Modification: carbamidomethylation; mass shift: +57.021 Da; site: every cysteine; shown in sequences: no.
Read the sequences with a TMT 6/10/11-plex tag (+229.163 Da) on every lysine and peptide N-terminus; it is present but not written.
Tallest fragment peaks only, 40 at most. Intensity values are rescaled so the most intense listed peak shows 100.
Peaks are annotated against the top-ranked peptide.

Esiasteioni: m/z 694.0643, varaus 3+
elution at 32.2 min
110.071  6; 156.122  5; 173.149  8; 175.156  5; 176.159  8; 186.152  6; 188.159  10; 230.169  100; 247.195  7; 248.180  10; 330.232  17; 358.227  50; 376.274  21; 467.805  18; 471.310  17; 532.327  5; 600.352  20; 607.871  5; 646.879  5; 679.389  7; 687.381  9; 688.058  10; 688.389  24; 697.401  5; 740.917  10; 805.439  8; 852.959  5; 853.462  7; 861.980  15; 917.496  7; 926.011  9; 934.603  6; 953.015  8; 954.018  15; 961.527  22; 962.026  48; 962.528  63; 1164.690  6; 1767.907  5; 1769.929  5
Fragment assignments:
m/z 376.274: y1
m/z 934.603: y4
m/z 467.805: y4++
m/z 532.327: y5++
m/z 1164.690: y6
m/z 646.879: y7++
m/z 697.401: y8++
m/z 740.917: y9++
m/z 805.439: y10++
m/z 861.980: y11++
m/z 358.227: b1
m/z 471.310: b2
m/z 600.352: b3
m/z 687.381: b4
m/z 852.959: b11++
m/z 853.462: y11-NH3++
m/z 330.232: a1
m/z 688.058: precursor-H2O+++
m/z 688.389: precursor-NH3+++
m/z 230.169: intact tag
Peptide: QLESTQTESNKK
P(correct): 0.99
Modifications: only the fixed ones
Elemental formula: C80[13C]12H157N20[15N]3O30
Mass error: -3.3 ppm
Explained intensity: 58%
Bond coverage: 9 of 11
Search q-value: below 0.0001
Taxon: Mus musculus
Observed mass: 2079.171 Da
Stretches of unproven order: S9-K11

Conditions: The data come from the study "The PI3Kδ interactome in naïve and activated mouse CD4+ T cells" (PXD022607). The biological source of the sample is Mus musculus. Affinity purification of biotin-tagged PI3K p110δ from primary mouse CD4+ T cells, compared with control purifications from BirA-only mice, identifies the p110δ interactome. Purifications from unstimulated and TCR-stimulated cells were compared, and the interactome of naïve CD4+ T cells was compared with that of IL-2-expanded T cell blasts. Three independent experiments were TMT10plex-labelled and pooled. The sample: material: CD4+ T cell blasts; extract: streptavidin affinity purification; mixed: p110δ-AviTag vs control pull-down, unstimulated vs TCR-stimulated. The enzyme used for digestion was trypsin. The fragmentation method was HCD, and the measurements were made on Q Exactive Plus.